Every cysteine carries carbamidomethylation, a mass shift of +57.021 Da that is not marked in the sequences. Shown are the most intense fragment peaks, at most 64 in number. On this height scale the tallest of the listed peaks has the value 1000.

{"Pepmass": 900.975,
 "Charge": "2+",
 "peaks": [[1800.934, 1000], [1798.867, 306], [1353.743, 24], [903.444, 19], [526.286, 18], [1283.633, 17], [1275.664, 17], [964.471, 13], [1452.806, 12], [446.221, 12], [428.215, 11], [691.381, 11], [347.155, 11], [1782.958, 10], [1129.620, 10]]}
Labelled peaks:
ion	m/z
y6	691.381
y9 +SAD	964.471
y11 +PK(+86.04)	1275.664
b5	526.286
parent	1800.934
Proposed sequence: PLVTDPK(+86.04)SADTQSISR
Confidence: weak, 40%
Alternative assignments: other [weak, 60%]
Neutral mass: 1799.935 Da

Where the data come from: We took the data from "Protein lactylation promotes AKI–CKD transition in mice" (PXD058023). Sample organism: Mus musculus. Conditions of this sample: material: kidney. The digestion used trypsin. Spectra from timsTOF Pro. Charge deconvolution was applied to those fragments whose charge was readable.